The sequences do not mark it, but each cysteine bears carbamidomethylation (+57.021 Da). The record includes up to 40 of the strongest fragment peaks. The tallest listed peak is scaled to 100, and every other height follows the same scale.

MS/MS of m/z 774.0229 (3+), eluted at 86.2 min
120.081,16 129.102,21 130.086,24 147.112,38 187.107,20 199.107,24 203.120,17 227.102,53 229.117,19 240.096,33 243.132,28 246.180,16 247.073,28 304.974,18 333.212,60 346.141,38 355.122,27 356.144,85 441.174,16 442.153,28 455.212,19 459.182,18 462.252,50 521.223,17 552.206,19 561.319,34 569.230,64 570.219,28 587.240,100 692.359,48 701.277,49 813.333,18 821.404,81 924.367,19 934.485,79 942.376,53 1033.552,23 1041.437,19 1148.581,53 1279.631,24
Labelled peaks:
* 147.11 = y1
* 246.18 = y2
* 333.21 = y3
* 462.25 = y4
* 561.32 = y5
* 692.36 = y6
* 821.40 = y7
* 934.49 = y8
* 1033.55 = y9
* 1148.58 = y10
* 1279.63 = y11
* 459.18 = b4
* 587.24 = b5
* 813.33 = b7
* 942.38 = b8
* 1041.44 = b9
* 129.10 = y1-18
* 130.09 = y1-17
* 240.10 = b2-17
* 355.12 = b3-17
* 441.17 = b4-18
* 442.15 = b4-17
* 569.23 = b5-18
* 570.22 = b5-17
* 924.37 = b8-18
* 187.11 = int(SV)
* 199.11 = int(PE-28)
* 227.10 = int(PE)
* 229.12 = int(EV)
* 243.13 = int(LE)
* 247.07 = int(MD)
* 346.14 = int(VMD)
* 356.14 = int(PEE)
* 455.21 = int(PEEV)
* 701.28 = int(PEEVMD)
Matches:
- QQDSQPEEVMDVLEMVESVK, probability 0.99
Molecular formula: C96H158N24O38S2 | Calculated mass: 2319.0610 Da | Intensity explained: 94% | Cleavages seen: 15 of 19 | Protein match: Pinin (Pnn, O35691) | Precursor neutral mass: 2319.047 Da

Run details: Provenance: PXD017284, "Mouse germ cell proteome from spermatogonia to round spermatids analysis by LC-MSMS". The sample was taken from Mus musculus. Lysis in urea/thiourea/SDS buffer, DTT reduction, IAM alkylation, trypsin digestion; high-pH reversed-phase fractionation into five fractions; Ultimate 3000 nanoLC with Q Exactive HF data-dependent MS/MS. Experimental condition: material: male germ cells; fraction: fraction 1. Proteins were cut into peptides with trypsin. Acquired on Q Exactive HF with HCD.